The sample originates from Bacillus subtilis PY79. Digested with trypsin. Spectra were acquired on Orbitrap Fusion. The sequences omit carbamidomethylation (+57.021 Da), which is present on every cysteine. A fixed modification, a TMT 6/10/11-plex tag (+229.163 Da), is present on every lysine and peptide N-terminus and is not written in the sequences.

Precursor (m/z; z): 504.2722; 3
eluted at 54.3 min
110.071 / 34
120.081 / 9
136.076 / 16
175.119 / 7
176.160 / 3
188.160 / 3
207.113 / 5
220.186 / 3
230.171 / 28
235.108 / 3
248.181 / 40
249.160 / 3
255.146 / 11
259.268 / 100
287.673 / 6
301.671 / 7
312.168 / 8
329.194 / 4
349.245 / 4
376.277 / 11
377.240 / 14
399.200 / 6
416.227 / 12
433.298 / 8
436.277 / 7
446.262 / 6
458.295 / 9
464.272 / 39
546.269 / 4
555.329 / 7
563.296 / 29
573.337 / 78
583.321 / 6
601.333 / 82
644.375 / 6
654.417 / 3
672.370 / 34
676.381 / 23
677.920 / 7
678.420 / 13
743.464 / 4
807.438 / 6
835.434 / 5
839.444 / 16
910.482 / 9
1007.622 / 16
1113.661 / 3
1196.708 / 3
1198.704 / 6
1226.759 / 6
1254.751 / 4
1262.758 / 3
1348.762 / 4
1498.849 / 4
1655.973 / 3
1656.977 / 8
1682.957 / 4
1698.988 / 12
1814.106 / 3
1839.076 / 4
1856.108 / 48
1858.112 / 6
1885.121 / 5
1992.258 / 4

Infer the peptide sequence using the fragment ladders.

A precursor at m/z 504.2722 with charge 3+ means a neutral mass of 1509.795 Da.

The y ladder begins at 19.018 (water plus a proton) and is read from the C-terminus:
y1 175.119: +156.101 = R
y3 329.194: +154.075 = a gap that could be G + P
y4 416.227: +87.033 = S
y5 563.296: +147.069 = F
y6 676.381: +113.085 = L/I
y7 839.444: +163.063 = Y
y8 910.482: +71.038 = A
Intact peptide (MH+) less the final y ion: 600.32 = a stretch of undetermined residues

b series, read from the N-terminus, starting from a proton (1.007):
b1 377.240: +376.233 = F with the terminal +229.16
b2 464.272: +87.032 = S
b3 601.333: +137.061 = H
b4 672.370: +71.037 = A
b5 835.434: +163.064 = Y

Together the steps give FSHAYLFS[gap 154.075]R, with each open stretch written as its mass. I and L are not distinguished.

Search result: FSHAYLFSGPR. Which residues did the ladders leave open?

- GP: calculated 154.074, observed 154.075
The whole peptide comes to 1509.793 Da, against 1509.795 measured.

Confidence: confident
Fragment ions:
175.119 y(1)
329.194 y(3)
416.227 y(4)
563.296 y(5)
676.381 y(6)
839.444 y(7)
910.482 y(8)
377.240 b(1)
464.272 b(2)
601.333 b(3)
672.370 b(4)
835.434 b(5)
255.146 y(2)-NH3
312.168 y(3)-NH3
399.200 y(4)-NH3
546.269 y(5)-NH3
446.262 b(2)-H2O
583.321 b(3)-H2O
349.245 a(1)
436.277 a(2)
573.337 a(3)
644.375 a(4)
807.438 a(5)
207.113 AY-CO internal
235.108 AY internal
110.071 imm H
120.081 imm F
136.076 imm Y
230.171 cleaved tag